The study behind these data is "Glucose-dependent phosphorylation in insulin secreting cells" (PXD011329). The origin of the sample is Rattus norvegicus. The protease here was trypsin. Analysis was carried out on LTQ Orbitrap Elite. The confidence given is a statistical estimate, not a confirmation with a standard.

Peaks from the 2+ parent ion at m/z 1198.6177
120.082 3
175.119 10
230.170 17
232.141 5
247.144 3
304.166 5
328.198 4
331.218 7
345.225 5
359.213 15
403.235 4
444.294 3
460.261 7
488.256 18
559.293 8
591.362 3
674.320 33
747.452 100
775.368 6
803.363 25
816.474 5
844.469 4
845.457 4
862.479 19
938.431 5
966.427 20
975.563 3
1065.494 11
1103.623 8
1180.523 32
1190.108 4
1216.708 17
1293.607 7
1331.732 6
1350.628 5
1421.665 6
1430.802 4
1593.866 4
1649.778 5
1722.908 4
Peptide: [TMT6plex]-EEADEYVDIGALN[Deamidated]GVFVLGR (0.99)
Mass error: +4.1 ppm | Cleavages seen: 18 of 19 | From protein: ATP-citrate synthase (Acly, P16638) | Protein positions: 1045-1064 | Protein's organism: Rattus norvegicus | Observed mass: 2395.221 Da | Order not fixed by the main ion series: G14-V15
Explained peaks:
ion	m/z
y1	175.12
y2	232.14
y3	345.23
y4	444.29
y5	591.36
y7	747.45
y8	862.48
y9	975.56
y11	1103.62
y12	1216.71
y13	1331.73
y14	1430.80
y15	1593.87
y16	1722.91
b1	359.21
b2	488.26
b3	559.29
b4	674.32
b5	803.36
b6	966.43
b7	1065.49
b8	1180.52
b9	1293.61
b10	1350.63
b11	1421.67
b13	1649.78
y3-NH3	328.20
y8-NH3	845.46
a1	331.22
a2	460.26
a5	775.37
a6	938.43
p-NH3++	1190.11
internal VF	247.14
internal GVF	304.17
internal GVFV	403.24
imm(F)	120.08
cleaved tag	230.17